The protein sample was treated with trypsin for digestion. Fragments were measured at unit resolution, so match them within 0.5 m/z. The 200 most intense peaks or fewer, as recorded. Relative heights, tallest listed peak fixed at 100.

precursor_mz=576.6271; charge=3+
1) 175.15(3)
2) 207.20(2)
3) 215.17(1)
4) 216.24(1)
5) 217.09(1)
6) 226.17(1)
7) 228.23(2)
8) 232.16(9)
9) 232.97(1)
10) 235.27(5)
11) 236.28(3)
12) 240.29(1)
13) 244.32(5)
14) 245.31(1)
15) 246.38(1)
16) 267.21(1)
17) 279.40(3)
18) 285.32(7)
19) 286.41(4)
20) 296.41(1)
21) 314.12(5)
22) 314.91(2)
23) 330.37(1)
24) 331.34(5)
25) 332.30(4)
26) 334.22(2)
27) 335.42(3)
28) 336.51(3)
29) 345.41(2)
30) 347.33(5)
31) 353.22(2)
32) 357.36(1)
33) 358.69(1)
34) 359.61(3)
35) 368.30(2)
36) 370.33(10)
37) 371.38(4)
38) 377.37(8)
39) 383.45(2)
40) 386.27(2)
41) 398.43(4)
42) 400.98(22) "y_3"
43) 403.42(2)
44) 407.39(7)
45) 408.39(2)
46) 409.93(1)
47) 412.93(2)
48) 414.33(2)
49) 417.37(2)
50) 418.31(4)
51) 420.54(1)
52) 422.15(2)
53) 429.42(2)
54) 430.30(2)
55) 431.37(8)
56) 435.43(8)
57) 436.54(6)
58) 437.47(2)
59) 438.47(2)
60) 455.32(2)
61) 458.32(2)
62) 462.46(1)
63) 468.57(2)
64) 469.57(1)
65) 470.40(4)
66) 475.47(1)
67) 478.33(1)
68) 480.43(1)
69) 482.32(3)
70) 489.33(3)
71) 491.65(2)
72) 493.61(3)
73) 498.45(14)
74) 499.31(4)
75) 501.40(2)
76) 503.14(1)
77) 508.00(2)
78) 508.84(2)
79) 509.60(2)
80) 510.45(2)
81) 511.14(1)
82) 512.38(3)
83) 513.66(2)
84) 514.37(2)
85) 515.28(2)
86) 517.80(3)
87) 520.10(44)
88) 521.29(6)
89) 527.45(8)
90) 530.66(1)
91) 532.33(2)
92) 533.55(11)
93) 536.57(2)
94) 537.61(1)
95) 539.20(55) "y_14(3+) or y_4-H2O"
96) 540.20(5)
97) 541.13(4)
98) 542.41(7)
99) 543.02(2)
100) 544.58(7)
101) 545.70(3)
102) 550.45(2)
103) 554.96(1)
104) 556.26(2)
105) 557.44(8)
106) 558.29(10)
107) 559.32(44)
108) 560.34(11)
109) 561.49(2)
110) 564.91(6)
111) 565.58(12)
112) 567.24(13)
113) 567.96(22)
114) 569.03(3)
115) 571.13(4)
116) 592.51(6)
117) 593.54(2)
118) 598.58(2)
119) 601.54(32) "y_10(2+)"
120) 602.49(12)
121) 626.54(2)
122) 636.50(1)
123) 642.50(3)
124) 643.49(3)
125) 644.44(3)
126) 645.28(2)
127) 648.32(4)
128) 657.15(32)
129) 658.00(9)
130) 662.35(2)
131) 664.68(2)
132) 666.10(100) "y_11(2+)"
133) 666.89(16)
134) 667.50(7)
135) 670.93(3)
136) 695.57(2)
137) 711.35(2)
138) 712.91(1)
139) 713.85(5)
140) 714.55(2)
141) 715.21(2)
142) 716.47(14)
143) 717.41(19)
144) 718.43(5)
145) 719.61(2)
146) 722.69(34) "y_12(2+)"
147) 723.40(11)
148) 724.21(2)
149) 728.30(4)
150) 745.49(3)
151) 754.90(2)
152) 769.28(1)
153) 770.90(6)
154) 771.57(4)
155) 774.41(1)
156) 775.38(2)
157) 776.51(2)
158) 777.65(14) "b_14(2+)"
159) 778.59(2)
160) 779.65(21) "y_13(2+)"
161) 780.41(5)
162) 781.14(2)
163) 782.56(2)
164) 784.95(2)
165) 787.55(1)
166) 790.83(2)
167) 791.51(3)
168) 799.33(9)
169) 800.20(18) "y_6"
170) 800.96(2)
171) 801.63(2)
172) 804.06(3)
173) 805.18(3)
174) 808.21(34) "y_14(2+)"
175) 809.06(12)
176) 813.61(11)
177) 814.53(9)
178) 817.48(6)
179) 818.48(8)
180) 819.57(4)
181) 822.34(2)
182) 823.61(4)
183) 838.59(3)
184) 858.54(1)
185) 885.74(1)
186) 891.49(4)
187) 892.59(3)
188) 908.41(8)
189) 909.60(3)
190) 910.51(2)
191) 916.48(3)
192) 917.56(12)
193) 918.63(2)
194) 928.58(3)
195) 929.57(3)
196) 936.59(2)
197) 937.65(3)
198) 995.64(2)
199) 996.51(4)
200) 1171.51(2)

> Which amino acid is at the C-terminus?
It is arginine (R).

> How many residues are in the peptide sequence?
15 residues.

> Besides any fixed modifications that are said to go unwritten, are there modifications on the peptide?
No.

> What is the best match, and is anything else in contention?
LGNIENTADKDRPER (99%)

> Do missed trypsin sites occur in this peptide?
Yes, 1: after K10.

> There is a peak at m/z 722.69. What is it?
m/z 722.69 is identified as y_12(2+), representing the last 12 residues (IENTADKDRPER), charge 2+.

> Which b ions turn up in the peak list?
b14.